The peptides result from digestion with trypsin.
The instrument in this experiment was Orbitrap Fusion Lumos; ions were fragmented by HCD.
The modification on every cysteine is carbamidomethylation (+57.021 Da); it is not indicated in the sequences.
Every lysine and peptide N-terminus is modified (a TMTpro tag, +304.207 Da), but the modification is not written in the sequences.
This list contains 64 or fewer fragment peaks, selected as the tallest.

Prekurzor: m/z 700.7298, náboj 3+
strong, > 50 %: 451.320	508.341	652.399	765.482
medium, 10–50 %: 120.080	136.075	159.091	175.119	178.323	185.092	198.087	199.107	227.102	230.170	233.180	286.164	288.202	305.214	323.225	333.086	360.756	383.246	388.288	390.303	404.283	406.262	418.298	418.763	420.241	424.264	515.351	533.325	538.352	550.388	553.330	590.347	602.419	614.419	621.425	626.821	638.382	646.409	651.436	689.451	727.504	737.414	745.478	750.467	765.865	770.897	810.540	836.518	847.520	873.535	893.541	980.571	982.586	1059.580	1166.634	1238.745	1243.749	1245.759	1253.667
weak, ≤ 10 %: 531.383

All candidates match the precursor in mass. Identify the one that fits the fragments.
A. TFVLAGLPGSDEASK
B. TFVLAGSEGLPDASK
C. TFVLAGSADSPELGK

Choice C (TFVLAGSADSPELGK).

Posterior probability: 99%
Peak annotations: 451.320 is y1, 508.341 is y2, 621.425 is y3, 750.467 is y4, 847.520 is y5, 424.264 is y5^2+, 406.262 is b1, 553.330 is b2, 652.399 is b3, 765.482 is b4, 836.518 is b5, 893.541 is b6, 980.571 is b7, 1166.634 is b9, 1253.667 is b10, 120.080 is immonium F, 305.214 is tag ion